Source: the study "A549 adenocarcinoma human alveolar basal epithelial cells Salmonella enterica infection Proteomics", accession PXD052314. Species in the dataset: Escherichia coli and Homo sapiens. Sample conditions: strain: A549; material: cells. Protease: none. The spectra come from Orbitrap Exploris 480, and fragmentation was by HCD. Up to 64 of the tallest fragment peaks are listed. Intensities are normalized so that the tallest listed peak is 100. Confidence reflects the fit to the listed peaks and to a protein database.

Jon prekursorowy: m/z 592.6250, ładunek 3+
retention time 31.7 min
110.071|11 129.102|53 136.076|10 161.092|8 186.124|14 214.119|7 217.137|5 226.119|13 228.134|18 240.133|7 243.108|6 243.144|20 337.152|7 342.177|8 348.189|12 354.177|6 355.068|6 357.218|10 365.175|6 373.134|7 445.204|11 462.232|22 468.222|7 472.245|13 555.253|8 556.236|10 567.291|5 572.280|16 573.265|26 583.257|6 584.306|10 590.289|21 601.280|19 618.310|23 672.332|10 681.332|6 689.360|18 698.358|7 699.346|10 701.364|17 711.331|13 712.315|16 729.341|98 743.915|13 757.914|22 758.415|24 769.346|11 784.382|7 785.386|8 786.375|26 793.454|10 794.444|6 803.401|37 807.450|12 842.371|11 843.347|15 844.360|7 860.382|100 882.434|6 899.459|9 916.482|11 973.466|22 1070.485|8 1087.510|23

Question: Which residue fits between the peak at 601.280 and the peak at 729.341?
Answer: The observed gap, 128.061, agrees with the residue mass of glutamine (Q), 128.059.

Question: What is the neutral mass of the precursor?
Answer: The value is 1774.853 Da, the product of (m/z − 1.00728) and 3.

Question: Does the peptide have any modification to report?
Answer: Negative.

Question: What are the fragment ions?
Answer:
y3: 348.189
y4: 462.232
y5: 590.289
y6: 689.360
y7: 803.401
y8: 916.482
b3: 357.218
b4: 472.245
b5: 601.280
b6: 729.341
b6^2: 365.175
b7: 860.382
b8: 973.466
b9: 1087.510
y4-NH3: 445.204
y5-H2O: 572.280
y5-NH3: 573.265
y6-NH3: 672.332
y7-H2O: 785.386
y7-NH3: 786.375
y8-NH3: 899.459
b2-H2O: 240.133
b6-H2O: 711.331
b6-NH3: 712.315
b7-H2O: 842.371
b9-NH3: 1070.485
int(NV-CO): 186.124
int(NV): 214.119
int(LN): 228.134
int(QN): 243.108
int(NK): 243.144
int(NVQ): 342.177
int(DEQ): 373.134

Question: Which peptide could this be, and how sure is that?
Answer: KEVDEQMLNVQNKNS (99%)

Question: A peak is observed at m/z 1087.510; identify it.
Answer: The signal at m/z 1087.510 corresponds to b9, namely the first 9 residues (KEVDEQMLN), charge 1+.